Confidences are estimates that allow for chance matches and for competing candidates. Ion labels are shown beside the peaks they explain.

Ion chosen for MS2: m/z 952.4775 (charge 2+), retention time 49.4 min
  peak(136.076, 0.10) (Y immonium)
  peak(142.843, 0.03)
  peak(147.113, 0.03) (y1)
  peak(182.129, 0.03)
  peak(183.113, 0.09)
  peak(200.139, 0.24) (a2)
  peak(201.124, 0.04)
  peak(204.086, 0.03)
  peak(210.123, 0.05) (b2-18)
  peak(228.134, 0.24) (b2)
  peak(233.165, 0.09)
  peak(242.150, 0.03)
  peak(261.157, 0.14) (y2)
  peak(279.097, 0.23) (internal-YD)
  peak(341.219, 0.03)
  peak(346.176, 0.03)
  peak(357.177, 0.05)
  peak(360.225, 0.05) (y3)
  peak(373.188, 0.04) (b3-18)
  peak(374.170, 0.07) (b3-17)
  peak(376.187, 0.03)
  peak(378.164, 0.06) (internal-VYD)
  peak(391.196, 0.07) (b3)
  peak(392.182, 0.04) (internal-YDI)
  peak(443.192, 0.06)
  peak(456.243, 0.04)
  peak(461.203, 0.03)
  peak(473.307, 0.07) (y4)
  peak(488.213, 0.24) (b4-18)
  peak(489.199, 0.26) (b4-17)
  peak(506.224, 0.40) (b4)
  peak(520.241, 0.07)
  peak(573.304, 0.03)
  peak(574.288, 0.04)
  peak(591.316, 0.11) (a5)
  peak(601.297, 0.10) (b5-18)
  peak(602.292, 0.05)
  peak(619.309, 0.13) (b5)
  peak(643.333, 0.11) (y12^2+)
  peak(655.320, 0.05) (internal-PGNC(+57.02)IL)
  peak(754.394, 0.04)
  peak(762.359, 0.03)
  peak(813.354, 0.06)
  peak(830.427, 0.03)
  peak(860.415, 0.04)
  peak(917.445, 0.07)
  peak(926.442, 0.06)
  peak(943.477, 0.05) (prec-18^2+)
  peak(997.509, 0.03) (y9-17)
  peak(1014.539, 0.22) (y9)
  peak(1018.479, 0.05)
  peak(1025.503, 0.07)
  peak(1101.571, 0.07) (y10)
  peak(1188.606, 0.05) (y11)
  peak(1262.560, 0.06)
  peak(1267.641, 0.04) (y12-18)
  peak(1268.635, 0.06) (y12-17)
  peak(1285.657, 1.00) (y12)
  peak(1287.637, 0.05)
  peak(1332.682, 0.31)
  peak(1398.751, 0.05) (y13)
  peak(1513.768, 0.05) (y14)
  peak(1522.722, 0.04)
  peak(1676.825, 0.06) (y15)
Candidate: QVYDIPSSPGNC(+57.02)ILVNK
Estimated confidence: probable
Elemental formula: C83H134N22O27S | Error: -5.5 ppm | Share of listed intensity explained: 72% | Cleavages seen: 11 of 16 | Protein: PurE domain-containing protein (PSYICH_LOCUS7516, A0A9P0GA29) | Location: 26-42 | Species: Psylliodes chrysocephalus

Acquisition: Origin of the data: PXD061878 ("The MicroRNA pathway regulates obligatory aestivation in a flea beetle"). Sample: Psylliodes chrysocephalus. Conditions of this sample: material: whole body, adult females (pool of 4). Proteins were subjected to digestion with trypsin. Fragmentation by HCD; spectra measured on Q Exactive.